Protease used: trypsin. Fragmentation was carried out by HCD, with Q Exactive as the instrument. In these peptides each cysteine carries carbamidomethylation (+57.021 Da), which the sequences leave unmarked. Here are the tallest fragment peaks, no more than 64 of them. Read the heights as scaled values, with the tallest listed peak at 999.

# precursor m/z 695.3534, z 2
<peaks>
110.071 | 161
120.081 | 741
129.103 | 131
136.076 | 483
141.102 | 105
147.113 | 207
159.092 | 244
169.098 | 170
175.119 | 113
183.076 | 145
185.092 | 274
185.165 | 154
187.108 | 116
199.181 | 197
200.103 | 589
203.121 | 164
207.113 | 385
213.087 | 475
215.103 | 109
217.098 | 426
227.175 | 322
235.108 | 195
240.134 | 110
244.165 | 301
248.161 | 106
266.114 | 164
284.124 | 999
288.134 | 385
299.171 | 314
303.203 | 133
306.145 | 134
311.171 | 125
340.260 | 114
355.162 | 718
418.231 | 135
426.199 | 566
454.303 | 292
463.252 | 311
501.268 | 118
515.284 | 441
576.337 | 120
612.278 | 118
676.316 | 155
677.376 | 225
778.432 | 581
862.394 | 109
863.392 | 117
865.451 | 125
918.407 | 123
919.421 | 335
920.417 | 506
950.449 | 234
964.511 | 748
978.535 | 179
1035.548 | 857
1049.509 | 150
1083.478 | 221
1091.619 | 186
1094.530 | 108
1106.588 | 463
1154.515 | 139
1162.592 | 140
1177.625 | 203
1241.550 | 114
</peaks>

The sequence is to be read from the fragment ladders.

Given a precursor m/z of 695.3534 and a charge of 2+, the neutral mass equals 1388.692 Da.

y fragments, read from the C-terminus, starting with one water and one proton (19.018):
y1 147.113: +128.095 = K
y2 248.161: +101.048 = T
y4 463.252: +215.091 = a gap consistent with N + T, or Q + S
y5 576.337: +113.085 = L/I
y7 778.432: +202.095 = a gap consistent with A + M, or T + T
y8 964.511: +186.079 = W
y9 1035.548: +71.037 = A
y10 1106.588: +71.040 = A
y11 1177.625: +71.037 = A
Spacing between the final y ion and MH+: 212.07 = a gap consistent with D + P

b series, N-terminal end first, starting from the mass of a proton (1.007):
b2 213.087: +212.080 = a gap consistent with D + P
b3 284.124: +71.037 = A
b4 355.162: +71.038 = A
b5 426.199: +71.037 = A
b6 612.278: +186.079 = W

Result: [212.080 Da]AAAW[202.095 Da]L[215.091 Da]TK, incomplete where a mass is shown. I and L are not distinguished.

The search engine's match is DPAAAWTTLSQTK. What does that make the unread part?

DP weighs 212.080, for the gap of 212.080.
TT weighs 202.095, for the gap of 202.095.
SQ weighs 215.091, for the gap of 215.091.
The peptide's calculated mass is 1388.694 Da.

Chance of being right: 0.99
Ion assignments:
* 129.103 = y1-H2O
* 141.102 = internal PA-CO
* 147.113 = y1
* 159.092 = imm. W
* 169.098 = internal PA
* 185.092 = a2
* 213.087 = b2
* 240.134 = internal PAA
* 248.161 = y2
* 266.114 = b3-H2O
* 284.124 = b3
* 288.134 = internal WT
* 311.171 = internal PAAA
* 355.162 = b4
* 426.199 = b5
* 463.252 = y4
* 576.337 = y5
* 612.278 = b6
* 778.432 = y7
* 964.511 = y8
* 1035.548 = y9
* 1106.588 = y10
* 1177.625 = y11